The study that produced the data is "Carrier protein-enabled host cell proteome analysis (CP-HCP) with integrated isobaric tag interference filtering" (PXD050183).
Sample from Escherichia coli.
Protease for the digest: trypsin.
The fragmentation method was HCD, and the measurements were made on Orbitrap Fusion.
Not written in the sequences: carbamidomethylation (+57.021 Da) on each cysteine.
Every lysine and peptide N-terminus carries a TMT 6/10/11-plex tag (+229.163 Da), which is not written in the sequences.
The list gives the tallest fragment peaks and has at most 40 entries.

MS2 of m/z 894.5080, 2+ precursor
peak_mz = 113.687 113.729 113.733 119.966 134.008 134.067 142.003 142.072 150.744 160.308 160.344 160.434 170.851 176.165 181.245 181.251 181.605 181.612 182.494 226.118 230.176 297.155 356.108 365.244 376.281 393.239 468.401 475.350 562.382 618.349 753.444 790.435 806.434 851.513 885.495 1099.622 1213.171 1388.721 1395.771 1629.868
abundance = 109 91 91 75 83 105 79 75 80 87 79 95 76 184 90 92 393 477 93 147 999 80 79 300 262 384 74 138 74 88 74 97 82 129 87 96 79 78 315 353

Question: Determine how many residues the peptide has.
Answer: Number of residues: 12.

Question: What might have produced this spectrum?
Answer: YPQATFTSTSVK
Posterior probability: 99%

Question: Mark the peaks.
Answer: 393.239 [b1]; 1395.771 [y11]; 365.244 [a1]; 376.281 [y1]; 475.350 [y2]; 851.513 [y6]; 790.435 [b5]; 1099.622 [y8]; 618.349 [b3]; 885.495 [p-H2O 2+]; 562.382 [y3]

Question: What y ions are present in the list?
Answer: y1, y2, y3, y6, y8 and y11.

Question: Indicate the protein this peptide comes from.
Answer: Protein YceI (yceI, P0A8X3), residues 102 to 113.